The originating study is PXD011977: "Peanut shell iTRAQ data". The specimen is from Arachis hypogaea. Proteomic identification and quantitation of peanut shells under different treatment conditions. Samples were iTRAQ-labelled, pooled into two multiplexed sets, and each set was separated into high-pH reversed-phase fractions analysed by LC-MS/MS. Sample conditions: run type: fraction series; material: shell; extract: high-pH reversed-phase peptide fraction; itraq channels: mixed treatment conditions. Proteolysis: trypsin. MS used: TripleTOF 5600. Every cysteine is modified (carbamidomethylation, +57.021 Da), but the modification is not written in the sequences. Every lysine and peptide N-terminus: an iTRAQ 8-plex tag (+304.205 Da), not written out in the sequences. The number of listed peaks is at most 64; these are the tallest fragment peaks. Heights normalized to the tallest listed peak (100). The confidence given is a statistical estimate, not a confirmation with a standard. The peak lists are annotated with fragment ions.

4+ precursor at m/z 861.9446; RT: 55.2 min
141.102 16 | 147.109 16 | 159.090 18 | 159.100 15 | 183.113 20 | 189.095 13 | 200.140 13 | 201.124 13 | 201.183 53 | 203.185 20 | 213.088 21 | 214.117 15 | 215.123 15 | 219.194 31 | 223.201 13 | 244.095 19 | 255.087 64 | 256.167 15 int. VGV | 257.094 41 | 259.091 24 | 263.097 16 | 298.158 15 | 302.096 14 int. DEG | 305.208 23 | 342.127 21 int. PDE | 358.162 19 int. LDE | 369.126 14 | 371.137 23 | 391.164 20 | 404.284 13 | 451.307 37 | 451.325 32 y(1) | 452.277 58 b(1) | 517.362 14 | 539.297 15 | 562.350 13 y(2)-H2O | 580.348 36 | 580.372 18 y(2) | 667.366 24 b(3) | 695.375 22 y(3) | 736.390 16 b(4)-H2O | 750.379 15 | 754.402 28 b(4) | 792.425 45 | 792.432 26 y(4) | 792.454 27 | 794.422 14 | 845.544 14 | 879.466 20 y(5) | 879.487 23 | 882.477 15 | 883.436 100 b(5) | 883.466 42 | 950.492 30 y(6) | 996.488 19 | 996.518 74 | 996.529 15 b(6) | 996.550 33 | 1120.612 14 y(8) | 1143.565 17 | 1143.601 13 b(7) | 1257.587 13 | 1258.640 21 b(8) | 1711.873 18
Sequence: FSQSEIFDQLNVGVVLDEGLASPDEK
Probability: 99%
Mods: only the fixed ones | Formula: C139[13C]14H242N36[15N]2O51 | Theoretical neutral mass: 3443.7922 Da | Share of listed intensity explained: 33% | Observed mass: 3443.749 Da